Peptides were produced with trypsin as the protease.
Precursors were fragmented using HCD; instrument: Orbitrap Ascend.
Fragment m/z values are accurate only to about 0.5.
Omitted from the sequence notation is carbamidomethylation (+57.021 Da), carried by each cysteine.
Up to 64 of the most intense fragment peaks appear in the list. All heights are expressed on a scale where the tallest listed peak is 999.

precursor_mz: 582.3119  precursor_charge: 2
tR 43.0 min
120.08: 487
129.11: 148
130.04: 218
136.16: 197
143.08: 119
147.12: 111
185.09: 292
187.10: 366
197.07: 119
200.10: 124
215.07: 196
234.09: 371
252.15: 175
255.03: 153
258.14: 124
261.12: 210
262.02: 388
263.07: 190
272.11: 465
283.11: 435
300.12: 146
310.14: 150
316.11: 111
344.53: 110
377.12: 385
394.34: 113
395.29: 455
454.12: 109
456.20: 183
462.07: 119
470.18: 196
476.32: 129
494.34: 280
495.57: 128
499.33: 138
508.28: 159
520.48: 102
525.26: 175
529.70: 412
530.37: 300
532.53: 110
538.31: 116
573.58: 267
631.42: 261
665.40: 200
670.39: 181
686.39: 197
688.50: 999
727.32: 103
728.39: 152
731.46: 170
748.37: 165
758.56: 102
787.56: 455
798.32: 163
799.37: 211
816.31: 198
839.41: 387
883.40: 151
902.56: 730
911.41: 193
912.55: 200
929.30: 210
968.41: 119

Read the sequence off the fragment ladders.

The precursor is at m/z 582.3119, its charge is 2+, and its neutral mass is 1162.609 Da.

For the y series, read from the C-terminus and start from water plus a proton (19.018):
y 185.09: +166.07 = a gap of unknown composition
y 395.29: +210.20 = a gap consistent with L/I + P
y 494.34: +99.05 = V
y 631.42: +137.08 = H
y 688.50: +57.08 = G
y 787.56: +99.06 = V
y 902.56: +115.00 = D
From the last y ion to the whole peptide (MH+): 261.06 = a gap consistent with C(+57.02) + T, or F + N, or M(+15.99) + N

Here is the b series, read from the N-terminus and starting from a proton (1.007):
b2 262.02: +261.01 = a gap consistent with C(+57.02) + T, or F + N, or M(+15.99) + N
b3 377.12: +115.10 = D
b 670.39: +293.27 = a gap consistent with H + R

Result: <261.01>DVGHV<210.20><166.07>, incomplete where a mass is shown.

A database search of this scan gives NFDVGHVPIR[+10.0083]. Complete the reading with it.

NF accounts for the 261.01 gap (calc. 261.111).
PI accounts for the 210.20 gap (calc. 210.137).
R[+10.0083] accounts for the 166.07 gap (calc. 166.109).
Total: 1162.612 Da calculated, 1162.609 Da from the precursor.

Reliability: 0.99
Peak assignments: y6 688.50, y8 902.56, Imm-F 120.08, y7 787.56, y3 395.29, b2 262.02, b3 377.12, a2 234.09, y1 185.09, y4 494.34, precursor-H2O^2+ 573.58, y5 631.42, b6 670.39, y9^2+ 525.26, b4 or y4-H2O 476.32, y7^2+ 394.34